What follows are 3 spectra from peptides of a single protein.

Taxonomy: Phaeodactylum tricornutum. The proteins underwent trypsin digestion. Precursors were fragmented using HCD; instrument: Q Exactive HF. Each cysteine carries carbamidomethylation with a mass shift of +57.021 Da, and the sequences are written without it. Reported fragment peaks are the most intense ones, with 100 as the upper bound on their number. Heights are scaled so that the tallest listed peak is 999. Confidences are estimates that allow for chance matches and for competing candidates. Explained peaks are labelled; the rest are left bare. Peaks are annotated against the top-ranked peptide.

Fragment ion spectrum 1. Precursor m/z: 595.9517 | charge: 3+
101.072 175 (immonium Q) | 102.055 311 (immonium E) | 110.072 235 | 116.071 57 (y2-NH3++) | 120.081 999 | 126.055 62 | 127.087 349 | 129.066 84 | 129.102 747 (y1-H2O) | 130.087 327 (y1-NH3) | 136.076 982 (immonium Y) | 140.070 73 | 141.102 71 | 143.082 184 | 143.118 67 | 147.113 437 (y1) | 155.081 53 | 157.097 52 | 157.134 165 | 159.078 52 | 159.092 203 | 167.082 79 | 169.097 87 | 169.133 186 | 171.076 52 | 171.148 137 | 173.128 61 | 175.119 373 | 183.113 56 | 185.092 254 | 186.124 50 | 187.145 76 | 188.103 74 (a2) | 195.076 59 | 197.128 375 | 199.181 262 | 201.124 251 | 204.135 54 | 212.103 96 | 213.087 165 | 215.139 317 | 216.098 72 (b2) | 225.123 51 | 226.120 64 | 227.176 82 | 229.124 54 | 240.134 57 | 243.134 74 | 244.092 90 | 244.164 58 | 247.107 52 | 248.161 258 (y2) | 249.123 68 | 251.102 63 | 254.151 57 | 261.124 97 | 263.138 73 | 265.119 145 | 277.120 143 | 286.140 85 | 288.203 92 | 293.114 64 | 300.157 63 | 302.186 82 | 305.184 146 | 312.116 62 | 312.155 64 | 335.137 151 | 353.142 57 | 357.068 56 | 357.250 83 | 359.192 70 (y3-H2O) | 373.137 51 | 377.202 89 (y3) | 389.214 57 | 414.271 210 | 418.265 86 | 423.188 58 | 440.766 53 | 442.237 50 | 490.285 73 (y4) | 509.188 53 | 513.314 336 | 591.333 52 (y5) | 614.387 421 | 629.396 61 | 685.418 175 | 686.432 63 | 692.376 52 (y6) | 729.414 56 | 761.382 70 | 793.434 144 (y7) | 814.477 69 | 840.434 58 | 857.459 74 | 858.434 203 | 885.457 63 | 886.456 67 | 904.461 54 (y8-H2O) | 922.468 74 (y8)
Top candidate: NTYEDQLETTTLETK - near certain, 99%

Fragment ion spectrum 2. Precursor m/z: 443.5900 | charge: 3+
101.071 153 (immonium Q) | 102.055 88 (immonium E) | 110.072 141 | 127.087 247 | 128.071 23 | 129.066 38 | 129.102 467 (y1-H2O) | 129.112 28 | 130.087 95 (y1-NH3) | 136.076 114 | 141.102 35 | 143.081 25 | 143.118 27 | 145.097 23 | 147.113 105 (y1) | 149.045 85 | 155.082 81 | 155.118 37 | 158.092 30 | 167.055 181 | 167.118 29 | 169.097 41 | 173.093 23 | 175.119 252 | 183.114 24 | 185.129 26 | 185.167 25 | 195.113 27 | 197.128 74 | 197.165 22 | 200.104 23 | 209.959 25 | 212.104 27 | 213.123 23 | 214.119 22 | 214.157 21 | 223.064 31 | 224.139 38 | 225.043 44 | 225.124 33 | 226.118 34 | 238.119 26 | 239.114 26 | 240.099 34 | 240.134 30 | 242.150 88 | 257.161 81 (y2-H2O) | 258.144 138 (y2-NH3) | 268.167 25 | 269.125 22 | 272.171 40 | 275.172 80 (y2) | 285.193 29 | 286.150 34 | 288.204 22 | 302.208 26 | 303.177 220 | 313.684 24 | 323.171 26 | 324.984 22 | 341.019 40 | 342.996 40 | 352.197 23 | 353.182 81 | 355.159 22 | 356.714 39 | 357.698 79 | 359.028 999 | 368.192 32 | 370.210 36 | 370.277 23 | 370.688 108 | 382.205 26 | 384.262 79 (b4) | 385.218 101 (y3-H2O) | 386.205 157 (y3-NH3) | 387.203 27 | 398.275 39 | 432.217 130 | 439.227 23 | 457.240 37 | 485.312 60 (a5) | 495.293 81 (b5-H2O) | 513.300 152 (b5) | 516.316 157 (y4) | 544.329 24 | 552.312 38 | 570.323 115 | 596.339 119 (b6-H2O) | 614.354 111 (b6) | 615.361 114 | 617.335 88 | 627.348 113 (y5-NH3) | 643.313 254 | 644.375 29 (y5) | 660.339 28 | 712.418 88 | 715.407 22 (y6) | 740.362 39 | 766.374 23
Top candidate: KLAAETAQLQQK - near certain, 99%

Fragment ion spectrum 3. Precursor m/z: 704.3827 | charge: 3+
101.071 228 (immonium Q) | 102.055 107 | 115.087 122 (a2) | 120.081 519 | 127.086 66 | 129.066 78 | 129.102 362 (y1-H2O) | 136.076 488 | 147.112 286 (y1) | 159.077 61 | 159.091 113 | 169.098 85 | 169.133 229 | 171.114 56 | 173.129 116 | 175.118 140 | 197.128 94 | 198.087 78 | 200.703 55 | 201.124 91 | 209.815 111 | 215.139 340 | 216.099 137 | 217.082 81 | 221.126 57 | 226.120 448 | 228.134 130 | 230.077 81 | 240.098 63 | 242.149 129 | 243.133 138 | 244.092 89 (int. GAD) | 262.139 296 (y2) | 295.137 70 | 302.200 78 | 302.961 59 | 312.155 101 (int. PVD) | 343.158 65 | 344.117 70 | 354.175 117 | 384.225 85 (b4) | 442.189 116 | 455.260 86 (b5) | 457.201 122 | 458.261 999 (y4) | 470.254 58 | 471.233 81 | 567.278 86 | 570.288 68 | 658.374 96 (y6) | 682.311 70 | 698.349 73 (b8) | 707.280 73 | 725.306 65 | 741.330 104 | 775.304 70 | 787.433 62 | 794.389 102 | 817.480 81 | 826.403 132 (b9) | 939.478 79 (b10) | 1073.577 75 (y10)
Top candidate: AALQAGADQIVTSVQSIPVDK - near certain, 99%

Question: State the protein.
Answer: SAP domain-containing protein (PHATRDRAFT_43037, B7FQE7).

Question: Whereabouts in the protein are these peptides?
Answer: AALQAGADQIVTSVQSIPVDK (153-173), NTYEDQLETTTLETK (739-753), KLAAETAQLQQK (841-852).

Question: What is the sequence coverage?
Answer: The protein has 1122 residues and they cover 48 of them (4%).